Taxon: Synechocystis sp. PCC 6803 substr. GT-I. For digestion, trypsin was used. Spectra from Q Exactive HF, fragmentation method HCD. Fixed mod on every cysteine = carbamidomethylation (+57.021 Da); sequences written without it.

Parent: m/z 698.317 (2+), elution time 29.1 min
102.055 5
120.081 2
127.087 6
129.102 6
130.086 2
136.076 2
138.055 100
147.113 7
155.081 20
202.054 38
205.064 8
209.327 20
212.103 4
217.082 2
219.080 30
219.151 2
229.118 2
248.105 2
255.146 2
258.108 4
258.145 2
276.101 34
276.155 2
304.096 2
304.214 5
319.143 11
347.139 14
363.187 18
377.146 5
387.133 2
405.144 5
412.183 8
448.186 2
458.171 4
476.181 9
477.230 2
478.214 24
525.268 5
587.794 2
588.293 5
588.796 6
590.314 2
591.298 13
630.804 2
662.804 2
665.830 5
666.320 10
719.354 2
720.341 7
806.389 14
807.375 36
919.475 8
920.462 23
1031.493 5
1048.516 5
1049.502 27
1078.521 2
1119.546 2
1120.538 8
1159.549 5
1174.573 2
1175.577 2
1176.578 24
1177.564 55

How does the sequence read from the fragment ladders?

With a charge of 2+, the precursor at m/z 698.317 amounts to 1394.619 Da as a neutral molecule.

y ions in order from the C-terminus, measured from water plus a proton (19.018):
y1 147.113: +128.095 = K
y2 276.155: +129.042 = E
y3 363.187: +87.032 = S
y4 478.214: +115.027 = a mass that would fit D
y5 591.298: +113.084 = L/I
y6 720.341: +129.043 = E
y7 807.375: +87.034 = S
y8 920.462: +113.087 = L/I
y9 1049.502: +129.040 = E
y10 1120.538: +71.036 = A
y11 1177.564: +57.026 = G
Delta mass, final y ion to intact peptide (MH+): 218.06 = possibly A + M(+15.99), or M + S

b ladder from the N-terminus, baseline proton = 1.007:
b2 219.080: +218.073 = possibly A + M(+15.99), or M + S
b3 276.101: +57.021 = G
b4 347.139: +71.038 = A
b5 476.181: +129.042 = E

What the steps support is [218.073 Da]GAELSEL[115.027 Da]SEK; they leave the rest open. Leu and Ile weigh the same, so both are written L.

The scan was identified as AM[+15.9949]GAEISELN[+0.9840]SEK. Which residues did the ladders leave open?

Gap 218.073 -> AM[+15.9949] (218.073)
Gap 115.027 -> N[+0.9840] (115.027)
The whole peptide comes to 1394.624 Da, against 1394.619 measured.

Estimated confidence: 99%
Peak annotations: imm(E) 102.055, y1-H2O 129.102, y1-NH3 130.086, y1 147.113, b2-CH4SO 155.081, int(M[+15.9949]G) 205.064, b3-CH4SO 212.103, int(SE) 217.082, b2 219.080, int(LN[+0.9840]) 229.118, a3 248.105, int(GAE) 258.108, y2-H2O 258.145, b3 276.101, y2 276.155, a4 319.143, b4 347.139, y3 363.187, int(M[+15.9949]GAE) 405.144, b5-CH4SO 412.183, a5 448.186, b5-H2O 458.171, b5 476.181, y4 478.214, b6-CH4SO 525.268, y5 591.298, y12-CH4SO 2+ 630.804, y12 2+ 662.804, prec-CH4SO 2+ 666.320, y6 720.341, y7 807.375, y8 920.462, y9-H2O 1031.493, y9 1049.502, y10 1120.538, y11-H2O 1159.549, y11 1177.564